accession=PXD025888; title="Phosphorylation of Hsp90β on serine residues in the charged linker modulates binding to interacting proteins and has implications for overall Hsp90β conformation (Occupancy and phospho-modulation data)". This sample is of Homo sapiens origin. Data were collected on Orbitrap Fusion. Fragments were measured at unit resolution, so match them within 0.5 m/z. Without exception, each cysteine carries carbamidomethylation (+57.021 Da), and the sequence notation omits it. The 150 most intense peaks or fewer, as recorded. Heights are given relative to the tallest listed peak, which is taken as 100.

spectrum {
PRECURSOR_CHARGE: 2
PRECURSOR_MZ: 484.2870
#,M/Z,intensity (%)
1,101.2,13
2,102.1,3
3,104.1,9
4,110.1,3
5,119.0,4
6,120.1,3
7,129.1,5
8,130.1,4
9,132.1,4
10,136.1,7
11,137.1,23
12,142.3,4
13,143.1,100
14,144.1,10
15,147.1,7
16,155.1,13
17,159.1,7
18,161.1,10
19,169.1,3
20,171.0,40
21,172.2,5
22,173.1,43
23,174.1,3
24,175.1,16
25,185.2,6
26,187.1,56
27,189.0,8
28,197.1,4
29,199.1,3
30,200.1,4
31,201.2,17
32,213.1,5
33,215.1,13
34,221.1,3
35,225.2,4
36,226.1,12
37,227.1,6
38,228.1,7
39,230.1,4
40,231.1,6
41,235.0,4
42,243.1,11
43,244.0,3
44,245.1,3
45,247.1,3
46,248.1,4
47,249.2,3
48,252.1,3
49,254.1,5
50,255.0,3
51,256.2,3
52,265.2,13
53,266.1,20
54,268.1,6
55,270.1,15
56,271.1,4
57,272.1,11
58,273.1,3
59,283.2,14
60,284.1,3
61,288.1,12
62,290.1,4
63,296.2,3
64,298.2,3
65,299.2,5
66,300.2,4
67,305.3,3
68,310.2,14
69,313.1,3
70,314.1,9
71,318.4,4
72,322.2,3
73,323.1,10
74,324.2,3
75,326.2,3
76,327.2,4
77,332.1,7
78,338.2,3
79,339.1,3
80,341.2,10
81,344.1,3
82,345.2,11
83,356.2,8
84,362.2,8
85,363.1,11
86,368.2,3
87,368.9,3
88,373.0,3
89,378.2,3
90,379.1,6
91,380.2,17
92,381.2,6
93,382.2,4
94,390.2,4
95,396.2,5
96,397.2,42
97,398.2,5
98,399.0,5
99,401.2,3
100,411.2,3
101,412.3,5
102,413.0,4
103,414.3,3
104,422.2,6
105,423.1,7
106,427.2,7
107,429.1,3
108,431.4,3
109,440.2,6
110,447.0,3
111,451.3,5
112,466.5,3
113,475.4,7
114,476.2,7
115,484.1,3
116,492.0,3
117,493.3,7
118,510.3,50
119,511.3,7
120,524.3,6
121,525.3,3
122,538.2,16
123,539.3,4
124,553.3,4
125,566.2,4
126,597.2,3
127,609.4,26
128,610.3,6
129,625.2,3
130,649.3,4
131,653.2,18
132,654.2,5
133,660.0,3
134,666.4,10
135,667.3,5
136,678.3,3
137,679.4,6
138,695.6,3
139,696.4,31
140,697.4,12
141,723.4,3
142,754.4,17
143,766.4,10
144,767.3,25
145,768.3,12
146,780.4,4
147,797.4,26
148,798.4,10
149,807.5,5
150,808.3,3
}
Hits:
1. GLTSVINQK[Label:13C(6)15N(2)]: 99%
Elemental formula: C35[13C]6H74N10[15N]2O14
Theoretical neutral mass: 966.5589 Da
Cleavages seen: 7 of 8
Protein: L-lactate dehydrogenase B chain (LDHB, P07195)
Measured neutral mass: 966.559 Da
Residues whose order the peaks leave open: G1-L2
Matched peaks: 137.1: y1-H2O, 143.1: a2, 155.1: y1, 171.0: b2, 265.2: y2-H2O, 266.1: y2-NH3, 272.1: b3, 283.2: y2, 341.2: b4-H2O, 380.2: y3-NH3, 381.2: y3-NH3 isotope, 397.2: y3, 398.2: y3 isotope, 440.2: b5-H2O, 510.3: y4, 511.3: y4 isotope, 553.3: b6-H2O, 609.4: y5, 610.3: y5 isotope, 696.4: y6, 697.4: y6 isotope, 797.4: y7, 798.4: y7 isotope